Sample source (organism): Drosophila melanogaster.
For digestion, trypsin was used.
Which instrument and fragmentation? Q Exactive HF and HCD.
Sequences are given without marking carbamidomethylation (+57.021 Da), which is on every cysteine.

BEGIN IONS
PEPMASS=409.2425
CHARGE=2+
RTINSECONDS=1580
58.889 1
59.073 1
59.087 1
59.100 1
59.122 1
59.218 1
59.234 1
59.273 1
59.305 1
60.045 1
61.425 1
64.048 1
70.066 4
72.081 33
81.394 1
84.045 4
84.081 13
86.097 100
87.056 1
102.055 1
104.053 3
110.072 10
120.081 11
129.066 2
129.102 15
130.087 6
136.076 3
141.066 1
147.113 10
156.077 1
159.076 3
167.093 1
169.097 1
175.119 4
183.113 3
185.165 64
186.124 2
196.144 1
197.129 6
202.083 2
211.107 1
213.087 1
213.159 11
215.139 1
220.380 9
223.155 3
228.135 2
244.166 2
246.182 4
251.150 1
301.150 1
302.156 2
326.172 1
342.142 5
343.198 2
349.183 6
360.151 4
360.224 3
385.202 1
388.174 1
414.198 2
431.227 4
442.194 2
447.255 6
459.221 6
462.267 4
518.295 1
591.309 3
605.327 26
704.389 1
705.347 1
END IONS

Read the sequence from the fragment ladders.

For the precursor at m/z 409.2425 in charge state 2+, the neutral mass is 816.470 Da.

For the y series, read from the C-terminus and start from water plus a proton (19.018):
y1 147.113: +128.095 = K
y2 246.182: +99.069 = V
y3 360.224: +114.042 = N
y4 447.255: +87.031 = S
y5 518.295: +71.040 = A
y6 605.327: +87.032 = S
y7 704.389: +99.062 = V
Remainder from the last y ion to MH+: 113.09 = L/I

With a calculated mass of 816.471 Da, LVSASNVK is the matched peptide. The steps do not tell L from I, so the letters chosen there are not shown by the ladders.

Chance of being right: 99%
Assignments:
60.045 → imm. S
72.081 → imm. V
84.081 → imm. K-NH3
86.097 → imm. L/I
87.056 → imm. N
129.102 → y1-H2O
130.087 → y1-NH3
141.066 → internal-SA-H2O
147.113 → y1
159.076 → internal-SA
185.165 → a2
202.083 → internal-SN
213.159 → b2
246.182 → y2
301.150 → internal-SNV
343.198 → y3-NH3
360.151 → internal-SASN
360.224 → y3
447.255 → y4
518.295 → y5
605.327 → y6
704.389 → y7